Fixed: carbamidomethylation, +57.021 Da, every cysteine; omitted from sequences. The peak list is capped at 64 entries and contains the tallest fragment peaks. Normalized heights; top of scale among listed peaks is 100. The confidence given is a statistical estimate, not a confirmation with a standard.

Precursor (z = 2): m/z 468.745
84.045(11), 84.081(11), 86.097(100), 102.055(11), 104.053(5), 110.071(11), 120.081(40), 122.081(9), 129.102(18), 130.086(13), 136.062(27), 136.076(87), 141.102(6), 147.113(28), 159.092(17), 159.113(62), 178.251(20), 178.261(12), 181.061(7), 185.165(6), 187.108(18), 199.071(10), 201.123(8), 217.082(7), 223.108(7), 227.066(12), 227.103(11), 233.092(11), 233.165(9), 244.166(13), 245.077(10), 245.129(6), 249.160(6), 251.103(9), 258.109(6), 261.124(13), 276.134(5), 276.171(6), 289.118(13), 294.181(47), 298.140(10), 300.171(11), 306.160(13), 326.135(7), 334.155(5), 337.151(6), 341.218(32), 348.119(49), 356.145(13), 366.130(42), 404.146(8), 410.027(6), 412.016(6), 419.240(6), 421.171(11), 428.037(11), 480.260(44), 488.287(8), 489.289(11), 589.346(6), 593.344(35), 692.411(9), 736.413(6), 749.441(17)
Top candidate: EDVLWFK - 99%
Formula: C46H65N9O12
Theoretical neutral mass: 935.4753 Da
Share of listed intensity explained: 39%
Bond coverage: 5 of 6
Source protein: Pre-rRNA-processing protein TSR1 homolog (TSR1, Q2NL82)
Location: 721-727
Taxon: Homo sapiens
Order not shown by the fragments: E1-D2
What each peak is: y1 = 147.113; y2 = 294.181; y3 = 480.260; y4 = 593.344; y5 = 692.411; b2 = 245.077; y1-H2O = 129.102; y1-NH3 = 130.086; y2-H2O = 276.171; b2-H2O = 227.066; b3-H2O = 326.135; a1 = 102.055; a2 = 217.082; imm E-H2O = 84.045; imm K-NH3 = 84.081; imm L/I = 86.097; imm F = 120.081; imm W = 159.092

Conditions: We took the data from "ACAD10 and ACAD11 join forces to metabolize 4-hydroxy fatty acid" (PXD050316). The biological source of the sample is Homo sapiens. The study examines how ACAD10 and ACAD11 metabolize 4-hydroxy fatty acids and how ACAD10 is internally cleaved during maturation. This dataset contains proteomic analysis of HA-tagged ACAD10 pulled down from HepG2 cells, used to map the internal cleavage site of ACAD10 by searching with trypsin or GluC (semi-specific) digestion settings. Sample details: material: cell lysate affinity pull-down; extract: anti-HA pull-down. Proteolysis: trypsin. Measured on Orbitrap Fusion Lumos (HCD).